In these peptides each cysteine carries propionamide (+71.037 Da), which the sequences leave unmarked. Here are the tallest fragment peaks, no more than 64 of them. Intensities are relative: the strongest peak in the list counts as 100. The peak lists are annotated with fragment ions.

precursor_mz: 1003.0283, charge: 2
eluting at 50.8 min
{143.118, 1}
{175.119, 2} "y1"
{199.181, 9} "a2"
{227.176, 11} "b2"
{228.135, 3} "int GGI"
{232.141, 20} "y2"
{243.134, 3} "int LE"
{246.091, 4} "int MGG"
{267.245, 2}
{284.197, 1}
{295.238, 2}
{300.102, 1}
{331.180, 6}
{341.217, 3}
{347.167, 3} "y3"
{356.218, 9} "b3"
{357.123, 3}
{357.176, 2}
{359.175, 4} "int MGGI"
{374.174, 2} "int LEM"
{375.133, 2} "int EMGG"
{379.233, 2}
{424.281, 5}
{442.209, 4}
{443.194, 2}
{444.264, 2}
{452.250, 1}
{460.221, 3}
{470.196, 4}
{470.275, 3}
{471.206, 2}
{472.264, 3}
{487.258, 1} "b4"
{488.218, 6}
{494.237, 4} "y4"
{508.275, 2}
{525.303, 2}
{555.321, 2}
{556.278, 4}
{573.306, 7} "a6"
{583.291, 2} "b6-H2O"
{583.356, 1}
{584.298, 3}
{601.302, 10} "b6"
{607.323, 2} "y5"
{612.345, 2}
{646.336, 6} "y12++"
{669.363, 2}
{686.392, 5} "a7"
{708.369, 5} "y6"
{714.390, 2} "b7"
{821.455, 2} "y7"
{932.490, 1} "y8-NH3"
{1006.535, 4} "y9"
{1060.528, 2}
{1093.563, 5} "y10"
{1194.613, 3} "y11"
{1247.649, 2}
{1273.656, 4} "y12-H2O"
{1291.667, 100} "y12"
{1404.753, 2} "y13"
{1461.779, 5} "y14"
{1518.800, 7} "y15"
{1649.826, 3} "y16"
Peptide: LLEMGGIPTSGQITLFDGR, confident, 99%
Modified residues: none
Molecular formula: C88H145N23O28S
Precursor error: +3.5 ppm
Matched intensity: 76%
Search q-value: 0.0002
Residues the ladder does not order: G11-Q12

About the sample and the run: The digesting enzyme was trypsin. Acquired on Q Exactive.